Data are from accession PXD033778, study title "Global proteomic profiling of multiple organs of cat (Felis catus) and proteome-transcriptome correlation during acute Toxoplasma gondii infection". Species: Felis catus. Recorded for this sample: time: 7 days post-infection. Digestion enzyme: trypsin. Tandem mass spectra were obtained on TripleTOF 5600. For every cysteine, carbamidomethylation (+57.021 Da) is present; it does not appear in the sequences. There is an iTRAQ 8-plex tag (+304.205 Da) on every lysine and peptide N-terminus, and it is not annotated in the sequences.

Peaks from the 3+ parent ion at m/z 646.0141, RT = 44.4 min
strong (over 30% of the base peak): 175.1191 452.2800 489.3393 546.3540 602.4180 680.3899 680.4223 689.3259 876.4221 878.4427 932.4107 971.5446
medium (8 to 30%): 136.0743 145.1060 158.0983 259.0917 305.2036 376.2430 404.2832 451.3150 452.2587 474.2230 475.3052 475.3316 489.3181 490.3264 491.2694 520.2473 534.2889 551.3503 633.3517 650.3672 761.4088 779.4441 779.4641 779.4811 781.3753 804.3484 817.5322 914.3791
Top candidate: FVEVLLQNNTPSDR (very strong, 99%)
Theoretical neutral mass: 1935.0368 Da
Explained intensity: 31%
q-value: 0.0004
Species: Felis catus
Neutral mass: 1935.020 Da
Ions assigned: 680.39 [b3], 175.12 [y1], 452.28 [b1], 689.33 [y6], 779.46 [b4], 474.22 [y4], 914.38 [y8-NH3], 551.35 [b2]